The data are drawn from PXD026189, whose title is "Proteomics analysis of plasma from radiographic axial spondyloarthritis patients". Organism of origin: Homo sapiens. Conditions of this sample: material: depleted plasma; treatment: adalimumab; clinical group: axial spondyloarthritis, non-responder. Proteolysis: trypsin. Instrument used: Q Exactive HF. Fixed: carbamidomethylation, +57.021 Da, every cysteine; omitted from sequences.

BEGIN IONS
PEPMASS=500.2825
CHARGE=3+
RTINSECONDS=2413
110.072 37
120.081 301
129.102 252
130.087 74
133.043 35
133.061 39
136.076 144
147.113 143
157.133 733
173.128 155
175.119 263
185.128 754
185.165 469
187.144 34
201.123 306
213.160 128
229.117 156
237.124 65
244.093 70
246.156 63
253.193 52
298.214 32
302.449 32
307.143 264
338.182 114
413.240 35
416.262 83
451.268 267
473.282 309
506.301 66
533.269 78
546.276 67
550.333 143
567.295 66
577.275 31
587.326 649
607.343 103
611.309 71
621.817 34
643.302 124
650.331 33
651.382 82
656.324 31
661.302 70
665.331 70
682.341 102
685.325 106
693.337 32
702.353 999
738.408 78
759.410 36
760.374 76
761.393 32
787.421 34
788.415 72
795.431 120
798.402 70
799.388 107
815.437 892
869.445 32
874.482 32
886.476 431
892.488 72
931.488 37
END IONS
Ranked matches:
* KTIYTPGSTVLYR [90%]
Chemical formula: C69H111N17O20 | Precursor mass error: +4.4 ppm | Specificity: one end was not made by the enzyme
Fragment annotation: {"175.119": "y1", "338.182": "y2", "451.268": "y3", "550.333": "y4", "651.382": "y5", "738.408": "y6", "795.431": "y7", "892.488": "y8", "506.301": "b4", "607.343": "b5", "874.482": "y8-18", "931.488": "b9-18", "136.076": "immonium Y"}